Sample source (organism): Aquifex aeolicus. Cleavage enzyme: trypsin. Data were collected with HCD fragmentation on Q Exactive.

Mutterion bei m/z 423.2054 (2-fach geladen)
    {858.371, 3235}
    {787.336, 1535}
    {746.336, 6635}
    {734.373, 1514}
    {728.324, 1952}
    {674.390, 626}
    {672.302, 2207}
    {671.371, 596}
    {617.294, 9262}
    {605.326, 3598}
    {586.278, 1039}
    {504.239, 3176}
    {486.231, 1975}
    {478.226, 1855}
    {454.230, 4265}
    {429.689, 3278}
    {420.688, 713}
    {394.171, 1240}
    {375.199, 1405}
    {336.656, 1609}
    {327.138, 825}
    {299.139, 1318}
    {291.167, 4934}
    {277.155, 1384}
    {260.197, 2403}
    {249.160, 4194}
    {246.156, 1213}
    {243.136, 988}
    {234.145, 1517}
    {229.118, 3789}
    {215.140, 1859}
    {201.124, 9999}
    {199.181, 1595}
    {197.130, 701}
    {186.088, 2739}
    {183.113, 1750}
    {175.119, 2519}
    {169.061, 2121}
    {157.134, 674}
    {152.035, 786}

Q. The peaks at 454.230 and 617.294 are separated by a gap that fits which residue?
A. The gap amounts to 163.064; the matching residue is tyrosine (Y) at residue mass 163.063.

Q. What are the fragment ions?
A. y2 (234.145); y3 (291.167); y4 (454.230); y5 (617.294); y6 (746.336); b2 (229.118); y6-H2O (728.324); a2 (201.124)

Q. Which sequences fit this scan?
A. VEYYGSK [secure]
Probably mixed in: GQIIADGHSTDR (3+), giving y1 (175.119); b2 (186.088); y4 (478.226); y6 (672.302); y7 (787.336); y8 (858.371)